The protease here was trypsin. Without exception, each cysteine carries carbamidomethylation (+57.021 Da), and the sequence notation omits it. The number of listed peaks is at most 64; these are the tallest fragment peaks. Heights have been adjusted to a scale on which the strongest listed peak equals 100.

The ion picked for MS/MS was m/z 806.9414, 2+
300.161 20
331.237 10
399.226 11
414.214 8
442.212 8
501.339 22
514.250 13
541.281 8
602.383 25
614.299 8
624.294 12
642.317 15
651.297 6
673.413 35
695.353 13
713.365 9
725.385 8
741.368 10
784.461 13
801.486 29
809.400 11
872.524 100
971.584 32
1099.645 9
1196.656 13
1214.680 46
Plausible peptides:
1. ADLVDQVAQATGLK(+56.03)K (90%)
Monoisotopic mass: 1611.8832 Da; Backbone bonds with an ion: 10 of 14; Order not shown by the fragments: A1-L3, G12-L13, K14-K15
Peak labels:
300.161  b3
331.237  y2
399.226  b4
501.339  y4
514.250  b5
602.383  y5
624.294  b6-H2O
642.317  b6
673.413  y6
725.385  b14-NH3²⁺
741.368  b7
784.461  y7-NH3
801.486  y7
872.524  y8
971.584  y9
1099.645  y10
1196.656  y11-H2O
1214.680  y11